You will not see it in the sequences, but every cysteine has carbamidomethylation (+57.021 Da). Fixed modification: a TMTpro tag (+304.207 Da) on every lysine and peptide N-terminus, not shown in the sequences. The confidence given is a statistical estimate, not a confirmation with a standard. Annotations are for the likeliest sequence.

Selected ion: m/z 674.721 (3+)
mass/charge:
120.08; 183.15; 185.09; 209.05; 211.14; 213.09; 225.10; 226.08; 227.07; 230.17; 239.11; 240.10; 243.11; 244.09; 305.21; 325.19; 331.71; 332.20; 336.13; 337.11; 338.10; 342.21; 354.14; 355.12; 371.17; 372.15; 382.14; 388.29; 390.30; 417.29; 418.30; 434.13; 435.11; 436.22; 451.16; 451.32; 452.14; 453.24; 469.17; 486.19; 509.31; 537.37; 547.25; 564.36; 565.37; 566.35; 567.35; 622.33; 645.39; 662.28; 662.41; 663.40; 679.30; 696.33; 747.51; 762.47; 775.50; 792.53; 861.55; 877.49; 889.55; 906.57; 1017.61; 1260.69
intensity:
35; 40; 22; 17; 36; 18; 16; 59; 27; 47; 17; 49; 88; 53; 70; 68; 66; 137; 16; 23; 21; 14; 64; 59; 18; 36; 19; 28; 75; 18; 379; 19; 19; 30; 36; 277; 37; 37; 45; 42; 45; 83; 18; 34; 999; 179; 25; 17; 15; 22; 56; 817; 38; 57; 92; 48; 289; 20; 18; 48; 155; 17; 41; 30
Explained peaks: imm. F = 120.08; int(PL-CO) = 183.15; int(PD-CO) = 185.09; int(PL) = 211.14; int(PD) = 213.09; int(NQ) = 243.11; int(QD) = 244.09; whole tag = 305.21; int(PLN) = 325.19; y3^2+ = 332.20; int(NQQ) = 371.17; int(QQD) = 372.15; a1 = 390.30; b1 = 418.30; y1 = 451.32; int(PLNQ) = 453.24; int(NQQD) = 486.19; a2 = 537.37; b2 = 565.37; y3-H2O = 645.39; y3 = 663.40; int(PLNQQD) = 696.33; a4 = 747.51; y4 = 762.47; b4 = 775.50; a5 = 861.55; y5 = 877.49; b5 = 889.55; b6 = 1017.61; b8 = 1260.69
Candidates, best first:
#1 LFPLNQQDVPDK: confident
Molecular formula: C80[13C]14H150N18[15N]4O26
Cleavages seen: 9 of 11
Species: Homo sapiens
Measured neutral mass: 2021.141 Da
Residues whose order the peaks leave open: P3-L4, P10-D11

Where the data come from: Sample from Homo sapiens. The sample: material: cells. enzyme=trypsin. These are HCD spectra.